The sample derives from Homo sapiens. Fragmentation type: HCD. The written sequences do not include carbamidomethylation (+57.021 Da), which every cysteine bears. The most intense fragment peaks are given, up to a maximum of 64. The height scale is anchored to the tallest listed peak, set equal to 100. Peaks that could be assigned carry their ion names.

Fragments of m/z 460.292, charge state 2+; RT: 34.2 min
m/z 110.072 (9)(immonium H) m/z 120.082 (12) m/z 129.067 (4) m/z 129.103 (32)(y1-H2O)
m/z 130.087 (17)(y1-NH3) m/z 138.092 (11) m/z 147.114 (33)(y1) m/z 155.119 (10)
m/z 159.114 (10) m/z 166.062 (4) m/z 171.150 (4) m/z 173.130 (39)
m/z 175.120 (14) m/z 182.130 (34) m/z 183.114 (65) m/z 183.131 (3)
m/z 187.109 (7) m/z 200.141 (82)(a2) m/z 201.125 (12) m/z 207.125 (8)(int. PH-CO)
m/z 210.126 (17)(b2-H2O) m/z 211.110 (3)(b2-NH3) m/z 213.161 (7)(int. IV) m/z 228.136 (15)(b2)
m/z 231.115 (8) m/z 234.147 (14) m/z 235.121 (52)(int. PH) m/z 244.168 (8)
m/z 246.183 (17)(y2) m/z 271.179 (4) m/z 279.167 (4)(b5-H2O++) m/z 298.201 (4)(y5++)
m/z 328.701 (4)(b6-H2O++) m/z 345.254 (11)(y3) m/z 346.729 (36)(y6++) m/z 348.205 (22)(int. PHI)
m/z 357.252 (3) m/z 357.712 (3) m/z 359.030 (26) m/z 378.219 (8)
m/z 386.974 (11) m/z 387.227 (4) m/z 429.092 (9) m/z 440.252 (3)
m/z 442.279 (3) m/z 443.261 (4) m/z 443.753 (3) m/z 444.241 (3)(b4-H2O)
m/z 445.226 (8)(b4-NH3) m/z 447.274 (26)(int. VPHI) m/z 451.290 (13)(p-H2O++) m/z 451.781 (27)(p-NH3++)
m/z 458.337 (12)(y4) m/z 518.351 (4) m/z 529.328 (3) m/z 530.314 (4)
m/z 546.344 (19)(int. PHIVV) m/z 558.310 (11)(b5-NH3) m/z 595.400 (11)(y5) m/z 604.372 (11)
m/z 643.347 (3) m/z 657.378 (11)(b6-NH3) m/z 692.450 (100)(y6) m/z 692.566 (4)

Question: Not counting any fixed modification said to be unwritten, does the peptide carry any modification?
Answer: No, none.

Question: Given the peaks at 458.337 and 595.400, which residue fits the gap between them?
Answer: Subtraction gives 137.063, which matches the residue mass of histidine (H) (137.059).

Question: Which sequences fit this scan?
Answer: QVPHIVVK
Confidence: 0.99

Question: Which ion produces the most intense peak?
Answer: m/z 692.450 represents y6, namely the last 6 residues (PHIVVK), charge 1+.